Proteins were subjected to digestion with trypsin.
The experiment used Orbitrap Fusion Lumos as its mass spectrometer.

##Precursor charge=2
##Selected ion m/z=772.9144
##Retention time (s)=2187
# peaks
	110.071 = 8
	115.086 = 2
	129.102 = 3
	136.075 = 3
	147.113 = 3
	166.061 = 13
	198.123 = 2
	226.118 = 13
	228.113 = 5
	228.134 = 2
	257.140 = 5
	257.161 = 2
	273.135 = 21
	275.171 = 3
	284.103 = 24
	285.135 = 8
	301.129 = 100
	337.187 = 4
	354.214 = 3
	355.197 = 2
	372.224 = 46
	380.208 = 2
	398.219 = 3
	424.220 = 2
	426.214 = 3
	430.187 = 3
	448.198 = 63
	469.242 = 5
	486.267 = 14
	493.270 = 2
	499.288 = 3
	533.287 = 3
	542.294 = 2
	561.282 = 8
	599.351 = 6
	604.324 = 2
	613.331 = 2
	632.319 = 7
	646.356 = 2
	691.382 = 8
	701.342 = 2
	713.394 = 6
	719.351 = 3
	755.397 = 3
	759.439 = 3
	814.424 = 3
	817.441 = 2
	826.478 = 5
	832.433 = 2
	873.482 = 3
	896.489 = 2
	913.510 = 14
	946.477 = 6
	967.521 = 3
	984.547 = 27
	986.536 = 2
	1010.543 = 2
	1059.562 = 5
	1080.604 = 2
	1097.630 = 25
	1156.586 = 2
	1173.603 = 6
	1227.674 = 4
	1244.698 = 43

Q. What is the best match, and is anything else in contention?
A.
1. YHFIASLNLNPQK (99%)

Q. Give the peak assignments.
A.
147.113	y1
275.171	y2
372.224	y3
486.267	y4
599.351	y5
713.394	y6
826.478	y7
913.510	y8
984.547	y9
1097.630	y10
1244.698	y11
691.382	y12++
301.129	b2
448.198	b3
561.282	b4
632.319	b5
719.351	b6
832.433	b7
946.477	b8
1059.562	b9
1173.603	b10
129.102	y1-H2O
257.161	y2-H2O
354.214	y3-H2O
355.197	y3-NH3
469.242	y4-NH3
896.489	y8-NH3
967.521	y9-NH3
1080.604	y10-NH3
1227.674	y11-NH3
430.187	b3-H2O
701.342	b6-H2O
814.424	b7-H2O
1156.586	b10-NH3
273.135	a2
533.287	a4
604.324	a5
198.123	internal-PQ-CO
226.118	internal-PQ
228.134	internal-LN
257.140	internal-HF-CO
285.135	internal-HF
398.219	internal-HFI
110.071	imm. H
136.075	imm. Y

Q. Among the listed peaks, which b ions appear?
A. b2, b3, b4, b5, b6, b7, b8, b9 and b10.